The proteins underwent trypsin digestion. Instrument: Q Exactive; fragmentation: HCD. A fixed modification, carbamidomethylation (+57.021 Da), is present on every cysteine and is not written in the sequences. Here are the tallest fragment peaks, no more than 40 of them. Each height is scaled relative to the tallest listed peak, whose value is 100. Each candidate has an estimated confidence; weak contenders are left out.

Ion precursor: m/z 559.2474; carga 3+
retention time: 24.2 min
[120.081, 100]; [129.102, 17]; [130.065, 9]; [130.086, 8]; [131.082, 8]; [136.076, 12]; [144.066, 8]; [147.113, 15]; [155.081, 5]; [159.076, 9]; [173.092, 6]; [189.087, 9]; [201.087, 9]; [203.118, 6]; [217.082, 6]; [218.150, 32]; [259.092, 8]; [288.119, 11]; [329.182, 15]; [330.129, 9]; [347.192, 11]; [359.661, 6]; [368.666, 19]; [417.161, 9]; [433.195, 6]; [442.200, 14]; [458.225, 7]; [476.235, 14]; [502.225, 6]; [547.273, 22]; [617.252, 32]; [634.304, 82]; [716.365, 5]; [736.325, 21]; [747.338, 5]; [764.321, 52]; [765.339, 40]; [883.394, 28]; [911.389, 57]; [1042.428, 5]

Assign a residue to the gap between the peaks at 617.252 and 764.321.
The distance between the peaks is 147.069, which fits the residue mass of phenylalanine (F), 147.068.

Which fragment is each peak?
120.081 (immonium F), 129.102 (y1-H2O), 130.086 (y1-NH3), 131.082 (internal SA-CO), 147.113 (y1), 159.076 (internal SA), 173.092 (internal AE-CO), 189.087 (a2), 201.087 (internal AE), 217.082 (b2), 218.150 (y2), 259.092 (internal EE), 288.119 (internal SAE), 329.182 (y3-H2O), 330.129 (internal AEE), 347.192 (y3), 417.161 (internal SAEE), 458.225 (y4-H2O), 476.235 (y4), 502.225 (b4), 547.273 (y5), 617.252 (b5), 634.304 (y6), 736.325 (a6), 747.338 (y7-H2O), 764.321 (b6), 765.339 (y7), 883.394 (a7), 911.389 (b7), 1042.428 (b8)

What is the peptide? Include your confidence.
DTERDFFMSAEEAK
How sure: 0.99

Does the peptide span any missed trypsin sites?
Missed sites: 1, after R4.

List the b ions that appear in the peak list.
b2, b4, b5, b6, b7 and b8.

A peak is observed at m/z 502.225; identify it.
The peak at m/z 502.225 is b4: the first 4 residues (DTER), charge 1+.